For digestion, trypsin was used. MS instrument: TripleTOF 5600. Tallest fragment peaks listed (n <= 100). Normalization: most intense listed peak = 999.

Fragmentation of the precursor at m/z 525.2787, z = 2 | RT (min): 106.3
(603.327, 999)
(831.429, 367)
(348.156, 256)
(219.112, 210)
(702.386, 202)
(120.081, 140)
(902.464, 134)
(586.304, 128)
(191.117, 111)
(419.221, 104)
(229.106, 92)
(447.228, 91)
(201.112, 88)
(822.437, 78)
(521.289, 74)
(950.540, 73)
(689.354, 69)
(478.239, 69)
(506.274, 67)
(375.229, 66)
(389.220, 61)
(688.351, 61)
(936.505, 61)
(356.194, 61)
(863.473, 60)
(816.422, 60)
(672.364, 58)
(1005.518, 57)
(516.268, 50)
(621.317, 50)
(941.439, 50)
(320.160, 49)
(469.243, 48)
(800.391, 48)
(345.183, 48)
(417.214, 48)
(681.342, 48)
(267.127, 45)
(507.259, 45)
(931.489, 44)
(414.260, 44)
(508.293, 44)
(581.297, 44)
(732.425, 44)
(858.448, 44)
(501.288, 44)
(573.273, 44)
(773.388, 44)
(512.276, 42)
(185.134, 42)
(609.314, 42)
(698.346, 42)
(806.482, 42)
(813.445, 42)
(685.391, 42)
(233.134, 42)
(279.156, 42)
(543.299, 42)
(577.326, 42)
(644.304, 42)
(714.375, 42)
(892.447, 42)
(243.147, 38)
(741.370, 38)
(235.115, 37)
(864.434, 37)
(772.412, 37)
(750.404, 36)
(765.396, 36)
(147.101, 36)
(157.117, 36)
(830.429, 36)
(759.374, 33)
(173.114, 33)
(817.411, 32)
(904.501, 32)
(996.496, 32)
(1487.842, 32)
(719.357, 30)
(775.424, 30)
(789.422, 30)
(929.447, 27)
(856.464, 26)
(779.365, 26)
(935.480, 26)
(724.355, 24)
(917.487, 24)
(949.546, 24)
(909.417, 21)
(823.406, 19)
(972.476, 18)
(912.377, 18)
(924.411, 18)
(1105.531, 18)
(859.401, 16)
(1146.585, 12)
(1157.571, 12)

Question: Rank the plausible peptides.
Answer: FAEVPMLSR (very strong, 99%)

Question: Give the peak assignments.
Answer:
120.081 → imm F
191.117 → a2
219.112 → b2
320.160 → a3
348.156 → b3
375.229 → y3
447.228 → b4
506.274 → y4
516.268 → p-H2O++
586.304 → y5-NH3
603.327 → y5
702.386 → y6
831.429 → y7
902.464 → y8

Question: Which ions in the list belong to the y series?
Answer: y3, y4, y5, y6, y7 and y8.

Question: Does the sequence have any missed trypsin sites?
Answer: Count: 0.